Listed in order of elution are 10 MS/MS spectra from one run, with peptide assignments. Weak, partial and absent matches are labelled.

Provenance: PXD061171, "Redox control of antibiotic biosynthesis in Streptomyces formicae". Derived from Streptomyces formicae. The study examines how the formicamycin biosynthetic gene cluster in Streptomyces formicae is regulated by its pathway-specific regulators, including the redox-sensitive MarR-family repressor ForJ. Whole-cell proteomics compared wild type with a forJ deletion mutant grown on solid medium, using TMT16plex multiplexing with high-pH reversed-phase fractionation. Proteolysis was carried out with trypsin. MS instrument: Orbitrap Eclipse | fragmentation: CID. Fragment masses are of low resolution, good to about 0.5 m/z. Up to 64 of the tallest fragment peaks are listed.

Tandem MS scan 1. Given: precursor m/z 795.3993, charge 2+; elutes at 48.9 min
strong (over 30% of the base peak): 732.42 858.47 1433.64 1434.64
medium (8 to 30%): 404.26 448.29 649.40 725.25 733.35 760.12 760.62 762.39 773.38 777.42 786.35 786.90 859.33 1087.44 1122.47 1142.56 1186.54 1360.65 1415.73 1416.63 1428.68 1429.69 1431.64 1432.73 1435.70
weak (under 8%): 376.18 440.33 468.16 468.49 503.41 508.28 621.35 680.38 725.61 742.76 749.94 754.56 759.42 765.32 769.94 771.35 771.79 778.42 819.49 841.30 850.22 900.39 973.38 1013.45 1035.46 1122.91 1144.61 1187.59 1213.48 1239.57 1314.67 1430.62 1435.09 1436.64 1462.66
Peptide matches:
1. [+304.2071]-YSGQC[+57.0215]LEATTR	90%
Peak assignments: a1 (440.33), y4 (448.29), b1 (468.16), precursor-H2O 2+ (786.35), b5 (900.39), b6 (1013.45), y9 (1035.46), y10 (1122.47), b7 (1142.56), b8 (1213.48), b9 (1314.67), b10 (1415.73), b10 M+1 (1416.63)

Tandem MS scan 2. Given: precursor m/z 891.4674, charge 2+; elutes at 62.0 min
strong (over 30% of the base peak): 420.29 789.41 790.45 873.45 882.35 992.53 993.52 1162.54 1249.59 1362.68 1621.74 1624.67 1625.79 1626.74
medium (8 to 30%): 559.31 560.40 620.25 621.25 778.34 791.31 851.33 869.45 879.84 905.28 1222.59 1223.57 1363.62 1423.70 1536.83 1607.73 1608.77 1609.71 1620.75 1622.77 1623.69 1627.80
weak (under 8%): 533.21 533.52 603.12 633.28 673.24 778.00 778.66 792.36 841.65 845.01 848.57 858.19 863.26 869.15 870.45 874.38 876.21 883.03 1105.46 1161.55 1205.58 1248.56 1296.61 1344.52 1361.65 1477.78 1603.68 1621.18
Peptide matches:
1. [+304.2071]-DLSGTVDTEAELAR via the M+1 peak	75%
Peak assignments: b1 (420.29), b2 (533.21), y5 (559.31), b3 (620.25), b5 (778.34), y7 (789.41), precursor-H2O 2+ (882.35), b7 (992.53), y11 (1161.55), b9-NH3 (1205.58), b9 (1222.59), y12 (1248.56), y13 (1361.65)

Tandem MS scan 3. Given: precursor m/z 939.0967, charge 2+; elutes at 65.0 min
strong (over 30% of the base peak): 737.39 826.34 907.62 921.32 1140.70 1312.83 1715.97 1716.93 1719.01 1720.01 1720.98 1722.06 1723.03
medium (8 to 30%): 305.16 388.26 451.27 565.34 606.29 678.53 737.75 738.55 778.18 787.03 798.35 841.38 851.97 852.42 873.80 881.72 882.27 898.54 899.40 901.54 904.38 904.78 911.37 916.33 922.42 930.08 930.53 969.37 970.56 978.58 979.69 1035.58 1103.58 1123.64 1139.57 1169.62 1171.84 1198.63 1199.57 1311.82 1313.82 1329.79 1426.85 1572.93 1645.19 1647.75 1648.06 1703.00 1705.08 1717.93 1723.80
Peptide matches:
1. [+304.2071]-K[+304.2071]GIAGYLNK[+304.2071] via the M+1 peak	90%
Peak assignments: y1 (451.27), y2 (565.34), y3 (678.53), b1 (737.39), y4 (841.38), y5 (898.54), y5 M+1 (899.40), b3 (907.62), b4 (978.58), b5 (1035.58), y8 (1139.57), b6 (1198.63), b6 M+1 (1199.57), b7 (1311.82)

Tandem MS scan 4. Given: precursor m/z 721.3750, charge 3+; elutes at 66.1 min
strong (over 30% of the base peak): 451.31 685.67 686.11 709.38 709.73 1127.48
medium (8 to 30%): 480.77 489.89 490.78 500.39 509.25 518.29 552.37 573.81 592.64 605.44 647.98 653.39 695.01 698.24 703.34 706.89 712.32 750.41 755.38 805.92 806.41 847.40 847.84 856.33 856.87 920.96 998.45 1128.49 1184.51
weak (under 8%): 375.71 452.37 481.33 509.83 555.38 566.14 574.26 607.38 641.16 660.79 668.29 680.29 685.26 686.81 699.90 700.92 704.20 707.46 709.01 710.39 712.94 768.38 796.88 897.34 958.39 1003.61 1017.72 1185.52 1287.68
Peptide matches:
1. [+304.2071]-GGTDDFTEGPLN[+0.9840]TTK[+304.2071]	98%
Peak assignments: y1 (451.31), y1 M+1 (452.37), y6 2+ (489.89), y7-H2O 2+ (509.25), y7 2+ (518.29), y2 (552.37), b8-H2O 2+ (555.38), y8-H2O 2+ (573.81), b9 2+ (592.64), y3 (653.39), y10 2+ (706.89), b5 or y4-H2O (750.41), b12 2+ or y11-H2O 2+ (755.38), y4 (768.38), b13-H2O 2+ (796.88), b13 2+ (805.92), b14-H2O 2+ (847.40), b14 2+ (856.87), b6 (897.34), b7 (998.45), b8 (1127.48), b8 M+1 (1128.49), b9 (1184.51), b9 M+1 (1185.52)

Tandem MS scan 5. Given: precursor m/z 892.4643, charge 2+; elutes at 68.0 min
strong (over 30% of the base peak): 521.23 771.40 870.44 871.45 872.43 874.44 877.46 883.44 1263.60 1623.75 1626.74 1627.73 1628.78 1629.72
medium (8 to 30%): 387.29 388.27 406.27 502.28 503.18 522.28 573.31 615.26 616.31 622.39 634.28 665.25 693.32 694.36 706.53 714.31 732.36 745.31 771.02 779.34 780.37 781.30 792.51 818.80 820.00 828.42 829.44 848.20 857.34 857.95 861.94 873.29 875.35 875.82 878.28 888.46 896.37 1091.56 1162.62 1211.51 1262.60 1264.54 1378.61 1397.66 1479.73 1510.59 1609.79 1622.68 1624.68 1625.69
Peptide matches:
1. [+304.2071]-TDTASDPAFGELVR via the M+1 peak	99%
Peak assignments: y3 (387.29), b1 (406.27), y9 2+ (502.28), b2 (521.23), b2 M+1 (522.28), y5 (573.31), b3 (622.39), a4 (665.25), b4 (693.32), b6-H2O (877.46), b6-H2O M+1 (878.28), y8 (888.46), y12 (1262.60), b11-H2O (1378.61)

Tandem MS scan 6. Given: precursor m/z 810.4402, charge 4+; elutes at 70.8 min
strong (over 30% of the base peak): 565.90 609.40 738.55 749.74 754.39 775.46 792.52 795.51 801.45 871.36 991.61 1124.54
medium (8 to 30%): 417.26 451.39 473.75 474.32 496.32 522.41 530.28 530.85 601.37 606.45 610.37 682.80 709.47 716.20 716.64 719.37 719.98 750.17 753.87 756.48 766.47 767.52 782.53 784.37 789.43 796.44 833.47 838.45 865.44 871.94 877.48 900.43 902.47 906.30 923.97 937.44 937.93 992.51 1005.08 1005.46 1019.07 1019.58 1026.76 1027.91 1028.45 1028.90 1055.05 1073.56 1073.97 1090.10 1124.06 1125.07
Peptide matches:
1. [+304.2071]-NSQAQLLAAYAAAC[+57.0215]RDHTPVSVSAK[+304.2071] via the M+1 peak	99%
Peak assignments: y1 (451.39), y2 (522.41), y3 (609.40), y3 M+1 (610.37), b18 3+ (749.74), b12 2+ (754.39), b13 2+ (789.43), y5 (795.51), y5 M+1 (796.44), b5 (833.47), y14 2+ (902.47), y15 2+ (937.44), y7 (991.61), y7 M+1 (992.51), b16 2+ (1005.08), y16 2+ (1019.07), b17 2+ (1073.56), y18 2+ (1090.10), b18 2+ (1124.54)

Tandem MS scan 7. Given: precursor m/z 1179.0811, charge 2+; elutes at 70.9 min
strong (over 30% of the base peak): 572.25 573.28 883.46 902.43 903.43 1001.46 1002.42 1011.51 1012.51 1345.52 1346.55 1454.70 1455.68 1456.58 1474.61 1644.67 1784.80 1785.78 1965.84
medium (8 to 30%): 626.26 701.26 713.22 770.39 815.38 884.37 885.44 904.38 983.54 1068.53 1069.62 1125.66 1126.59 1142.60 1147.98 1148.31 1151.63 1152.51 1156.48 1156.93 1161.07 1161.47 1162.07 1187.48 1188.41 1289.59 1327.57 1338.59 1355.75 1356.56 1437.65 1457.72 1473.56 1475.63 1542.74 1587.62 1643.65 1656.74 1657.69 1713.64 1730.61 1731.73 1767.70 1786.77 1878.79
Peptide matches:
1. [+304.2071]-SSFSGLQGTWVSNEPQGDR via the M+1 peak	50%
2. [+304.2071]-SSFSGLQGTWVSN[+0.9840]EPQGDR	35%
3. [+304.2071]-SSFSGLQ[+0.9840]GTWVSNEPQGDR	15%
Peak assignments for the leading candidate: y5 (572.25), y5 M+1 (573.28), b3 (626.26), y6 (701.26), b4 (713.22), b5 (770.39), y7 (815.38), b6 (883.46), y8 (902.43), y8 M+1 (903.43), a7 (983.54), y9 (1001.46), b7 (1011.51), b7 M+1 (1012.51), b8 (1068.53), b9-H2O (1151.63), b9-H2O M+1 (1152.51), y10 (1187.48), y12-H2O (1327.57), b10-NH3 (1338.59), y12 (1345.52), b10 (1355.75), b11-NH3 (1437.65), b11 (1454.70), y13 (1473.56), y15 (1643.65), b14 (1784.80)

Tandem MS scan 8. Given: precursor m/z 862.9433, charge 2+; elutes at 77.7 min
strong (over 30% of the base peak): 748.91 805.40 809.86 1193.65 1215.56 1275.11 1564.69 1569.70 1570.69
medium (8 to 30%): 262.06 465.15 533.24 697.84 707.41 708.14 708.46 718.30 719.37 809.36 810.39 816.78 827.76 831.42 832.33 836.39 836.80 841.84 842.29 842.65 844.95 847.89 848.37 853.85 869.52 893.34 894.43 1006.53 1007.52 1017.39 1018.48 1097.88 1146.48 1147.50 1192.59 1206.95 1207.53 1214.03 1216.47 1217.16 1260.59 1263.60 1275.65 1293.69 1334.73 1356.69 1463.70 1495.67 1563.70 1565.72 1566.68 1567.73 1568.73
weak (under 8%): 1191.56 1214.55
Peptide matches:
1. [+304.2071]-C[+57.0215]LEWLGQAAESR via the M+1 peak	65%
2. [+304.2071]-C[+57.0215]LEWLGQ[+0.9840]AAESR	25%
Peak assignments for the leading candidate: y2 (262.06), b1 (465.15), y5 (533.24), b3 (707.41), y7 (718.30), y8 (831.42), b4 (893.34), b5 (1006.53), y9 (1017.39), y10 (1146.48), b7 (1191.56)

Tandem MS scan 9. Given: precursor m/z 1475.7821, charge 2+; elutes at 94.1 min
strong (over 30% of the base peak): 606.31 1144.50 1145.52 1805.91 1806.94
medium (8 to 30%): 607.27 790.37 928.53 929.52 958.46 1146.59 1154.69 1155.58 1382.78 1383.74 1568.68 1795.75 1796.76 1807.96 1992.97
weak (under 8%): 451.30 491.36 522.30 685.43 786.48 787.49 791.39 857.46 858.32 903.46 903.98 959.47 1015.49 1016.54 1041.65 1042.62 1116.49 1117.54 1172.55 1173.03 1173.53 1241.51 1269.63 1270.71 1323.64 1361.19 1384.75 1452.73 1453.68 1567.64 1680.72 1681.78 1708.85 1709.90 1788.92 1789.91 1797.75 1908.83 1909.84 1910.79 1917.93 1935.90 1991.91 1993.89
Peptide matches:
1. [+304.2071]-WDPSPAGEPPNDLDIIAATYAK[+304.2071] via the M+1 peak	85%
2. [+304.2071]-WDPSPAGEPPN[+0.9840]DLDIIAATYAK[+304.2071]	15%
Peak assignments for the leading candidate: y1 (451.30), b1 (491.36), y2 (522.30), b2 (606.31), b2 M+1 (607.27), y4 (786.48), y4 M+1 (787.49), b4 (790.37), b4 M+1 (791.39), y5 (857.46), y5 M+1 (858.32), y14 2+ (903.46), y6 (928.53), y6 M+1 (929.52), b6 (958.46), b6 M+1 (959.47), b7 (1015.49), b7 M+1 (1016.54), y7 (1041.65), a8 (1116.49), b8 (1144.50), b8 M+1 (1145.52), y8 (1154.69), y20 2+ (1172.55), b9 (1241.51), y9 (1269.63), y9 M+1 (1270.71), y10 (1382.78), y10 M+1 (1383.74), b11 (1452.73), b11 M+1 (1453.68), b12 (1567.64), b13 (1680.72), y13 (1708.85), y14-NH3 (1788.92), y14-NH3 M+1 (1789.91), b14 (1795.75), y14 (1805.91), b15 (1908.83), b15 M+1 (1909.84), y15-NH3 (1917.93), y16 (1991.91)

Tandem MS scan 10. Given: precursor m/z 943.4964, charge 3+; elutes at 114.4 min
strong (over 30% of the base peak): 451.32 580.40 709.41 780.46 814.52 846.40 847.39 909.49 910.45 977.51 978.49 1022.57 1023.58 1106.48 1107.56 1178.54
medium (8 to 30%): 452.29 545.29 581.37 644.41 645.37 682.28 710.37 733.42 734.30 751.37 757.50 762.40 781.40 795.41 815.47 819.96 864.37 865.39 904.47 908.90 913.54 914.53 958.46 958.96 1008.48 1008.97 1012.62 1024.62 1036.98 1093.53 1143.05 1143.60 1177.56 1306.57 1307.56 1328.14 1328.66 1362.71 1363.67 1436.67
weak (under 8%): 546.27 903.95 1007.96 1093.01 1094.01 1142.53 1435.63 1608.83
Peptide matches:
1. [+304.2071]-NDFVELPENPEDLVVGLVEQLR	90%
Peak assignments: y4 (545.29), y4 M+1 (546.27), y5 (644.41), y5 M+1 (645.37), y6 (757.50), b4-H2O (762.40), b4 (780.46), b4 M+1 (781.40), y7 (814.52), y7 M+1 (815.47), y16 2+ (904.47), b13 2+ (908.90), b5 (909.49), b5 M+1 (910.45), y8 (913.54), b14 2+ (958.96), b15 2+ (1008.48), y9 (1012.62), b6 (1022.57), b6 M+1 (1023.58), b16 2+ (1036.98), b17 2+ (1093.53), b18 2+ (1143.05), b21 2+ (1328.14), b9 (1362.71), b9 M+1 (1363.67)